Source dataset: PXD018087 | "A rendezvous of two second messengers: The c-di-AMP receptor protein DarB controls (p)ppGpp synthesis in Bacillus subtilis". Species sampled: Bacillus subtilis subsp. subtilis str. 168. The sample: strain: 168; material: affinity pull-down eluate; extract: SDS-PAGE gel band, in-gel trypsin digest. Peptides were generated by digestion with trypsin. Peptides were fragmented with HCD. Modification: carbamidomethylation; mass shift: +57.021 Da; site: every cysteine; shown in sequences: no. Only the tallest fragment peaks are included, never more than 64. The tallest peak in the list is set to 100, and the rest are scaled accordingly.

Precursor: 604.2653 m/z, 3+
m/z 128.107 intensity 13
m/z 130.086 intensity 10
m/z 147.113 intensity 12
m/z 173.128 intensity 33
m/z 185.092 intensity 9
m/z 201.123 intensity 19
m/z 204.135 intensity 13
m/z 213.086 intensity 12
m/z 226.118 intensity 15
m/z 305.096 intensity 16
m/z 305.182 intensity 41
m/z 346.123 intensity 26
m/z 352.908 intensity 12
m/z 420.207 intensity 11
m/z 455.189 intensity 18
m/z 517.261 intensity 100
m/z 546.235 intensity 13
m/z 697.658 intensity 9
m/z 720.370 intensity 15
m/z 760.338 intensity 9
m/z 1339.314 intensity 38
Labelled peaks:
- y1 +K, 147.11
- y2 +G, 204.14
- y3 +T, 305.18
- y4 +D, 420.21
- y5 +P, 517.26
- b2 +VT, 201.12
- b5 +TED, 546.24
- y1-NH3, 130.09
- y8-NH3^2+, 455.19
- a2, 173.13
- internal-DP-CO, 185.09
- internal-DP, 213.09
- internal-PQ, 226.12
- internal-TED, 346.12
Plausible peptides:
1) VTTEDPQNDFM[Oxidation]PDTGK, 90%
Modifications: oxidation on M11 | Explained intensity: 75% | Residues whose order the peaks leave open: V1-T2, T3-D5, P6-M11